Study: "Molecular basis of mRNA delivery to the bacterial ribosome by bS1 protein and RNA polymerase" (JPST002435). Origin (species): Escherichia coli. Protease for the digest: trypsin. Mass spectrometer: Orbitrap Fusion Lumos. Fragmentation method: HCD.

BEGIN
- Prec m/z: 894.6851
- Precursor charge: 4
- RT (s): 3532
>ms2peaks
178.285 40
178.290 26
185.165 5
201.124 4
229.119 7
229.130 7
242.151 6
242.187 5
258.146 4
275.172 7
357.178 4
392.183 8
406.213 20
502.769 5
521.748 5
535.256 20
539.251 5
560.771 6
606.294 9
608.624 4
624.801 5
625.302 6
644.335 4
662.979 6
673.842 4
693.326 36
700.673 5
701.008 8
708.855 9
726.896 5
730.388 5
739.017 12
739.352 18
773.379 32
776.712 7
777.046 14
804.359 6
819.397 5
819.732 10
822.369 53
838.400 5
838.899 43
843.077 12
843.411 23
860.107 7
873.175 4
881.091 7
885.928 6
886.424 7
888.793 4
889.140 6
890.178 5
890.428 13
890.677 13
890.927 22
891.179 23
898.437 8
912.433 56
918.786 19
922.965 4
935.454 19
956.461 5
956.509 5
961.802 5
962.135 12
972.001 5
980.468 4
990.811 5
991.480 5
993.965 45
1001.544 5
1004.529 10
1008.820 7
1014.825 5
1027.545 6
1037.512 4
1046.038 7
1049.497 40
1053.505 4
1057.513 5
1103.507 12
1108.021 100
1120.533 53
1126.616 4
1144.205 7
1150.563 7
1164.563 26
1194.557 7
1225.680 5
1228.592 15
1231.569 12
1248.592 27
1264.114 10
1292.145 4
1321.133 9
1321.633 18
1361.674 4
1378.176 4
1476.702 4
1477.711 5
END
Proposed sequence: LESRPIHGNPWEEMFYLDIQANLESAEMQK (confidence 0.99)
Chemical formula: C158H239N41O50S2
Calculated mass: 3574.6861 Da
Precursor mass error: +7.0 ppm
Explained intensity: 80%
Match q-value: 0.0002
Source protein: Bifunctional chorismate mutase/prephenate dehydratase (pheA, P0A9J9)
Residues: 328-357
Taxon: Escherichia coli
Observed mass: 3574.711 Da
Peak assignments:
- 201.124: internal LD-CO
- 229.119: internal LD
- 242.151: internal IQ
- 258.146: y2-NH3
- 275.172: y2
- 357.178: internal DIQ
- 392.183: internal YLD
- 406.213: y3
- 502.769: b9++
- 535.256: y4
- 539.251: internal FYLD
- 560.771: y10++
- 606.294: y5
- 608.624: b15+++
- 624.801: y11++
- 625.302: y11++ isotope
- 644.335: b11++
- 662.979: b16+++
- 693.326: y6
- 700.673: b17+++
- 701.008: b17+++ isotope
- 708.855: b12++
- 739.017: b18+++
- 739.352: b18+++ isotope
- 773.379: b13++
- 776.712: b19+++
- 777.046: b19+++ isotope
- 804.359: y7-H2O
- 819.397: b20+++
- 819.732: b20+++ isotope
- 822.369: y7
- 838.899: b14++
- 843.077: b21+++
- 843.411: b21+++ isotope
- 881.091: b22+++
- 890.178: prec-H2O++++
- 890.428: prec-NH3++++
- 890.677: prec-NH3++++ isotope
- 890.927: prec-NH3++++ 2nd isotope
- 891.179: prec-NH3++++ 3rd isotope
- 912.433: b15++
- 918.786: b23+++
- 935.454: y8
- 961.802: b24+++
- 962.135: b24+++ isotope
- 990.811: b25+++
- 993.965: b16++
- 1004.529: b9
- 1049.497: y9
- 1057.513: b27+++
- 1103.507: y10-NH3
- 1108.021: b18++
- 1120.533: y10
- 1164.563: b19++
- 1228.592: b20++
- 1231.569: y11-NH3
- 1248.592: y11
- 1264.114: b21++
- 1321.133: b22++
- 1321.633: b22++ isotope
- 1361.674: y12
- 1476.702: y13
- 1477.711: y13 isotope